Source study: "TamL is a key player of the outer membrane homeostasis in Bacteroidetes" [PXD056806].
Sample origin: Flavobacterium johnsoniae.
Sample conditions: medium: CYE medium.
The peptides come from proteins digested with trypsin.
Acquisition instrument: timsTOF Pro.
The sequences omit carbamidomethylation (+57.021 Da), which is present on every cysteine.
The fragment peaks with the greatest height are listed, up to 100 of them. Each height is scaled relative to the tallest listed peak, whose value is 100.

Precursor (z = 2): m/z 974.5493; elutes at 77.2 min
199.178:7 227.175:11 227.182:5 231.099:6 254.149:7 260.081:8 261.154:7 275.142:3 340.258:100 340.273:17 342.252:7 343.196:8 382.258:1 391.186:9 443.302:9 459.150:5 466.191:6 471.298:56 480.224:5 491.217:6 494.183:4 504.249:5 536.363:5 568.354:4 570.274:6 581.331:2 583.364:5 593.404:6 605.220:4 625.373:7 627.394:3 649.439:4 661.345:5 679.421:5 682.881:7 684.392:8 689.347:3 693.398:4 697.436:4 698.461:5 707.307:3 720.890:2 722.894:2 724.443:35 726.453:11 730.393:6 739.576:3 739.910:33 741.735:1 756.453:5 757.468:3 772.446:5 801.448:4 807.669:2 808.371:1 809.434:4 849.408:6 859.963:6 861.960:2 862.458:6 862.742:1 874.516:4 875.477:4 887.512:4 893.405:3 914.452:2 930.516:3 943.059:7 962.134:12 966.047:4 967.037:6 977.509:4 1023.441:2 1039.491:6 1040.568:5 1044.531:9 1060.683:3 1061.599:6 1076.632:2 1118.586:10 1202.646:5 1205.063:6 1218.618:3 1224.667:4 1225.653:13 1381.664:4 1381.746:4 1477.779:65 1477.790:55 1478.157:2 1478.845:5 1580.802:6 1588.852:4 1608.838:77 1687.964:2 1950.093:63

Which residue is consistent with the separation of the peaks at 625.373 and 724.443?
The distance between the peaks is 99.070, which fits the residue mass of valine (V), 99.068.

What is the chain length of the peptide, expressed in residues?
Length: 18 residues.

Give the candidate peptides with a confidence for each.
LLLMPGVYSTTGEIIVNK (prob. 99%)

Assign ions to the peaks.
* 340.258 = b3
* 1608.838 = y15
* 471.298 = b4
* 1477.790 = y14
* 724.443 = b7
* 227.175 = b2
* 443.302 = a4
* 343.196 = y3-17
* 254.149 = internal PGV
* 261.154 = y2
* 625.373 = b6
* 199.178 = a2
* 730.393 = y14-18(2+)
* 1061.599 = y10
* 772.446 = y7
* 504.249 = internal PGVYS
* 568.354 = b5
* 966.047 = prec-17(2+)
* 697.436 = y6-18
* 1588.852 = b15
* 887.512 = b8
* 1224.667 = y11
* 1687.964 = b16

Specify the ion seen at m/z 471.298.
At m/z 471.298: b4, corresponding to the first 4 residues (LLLM), charge 1+.

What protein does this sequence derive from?
Fibronectin, type III domain protein (Fjoh_0183, A5FNJ9), residues 243 to 260.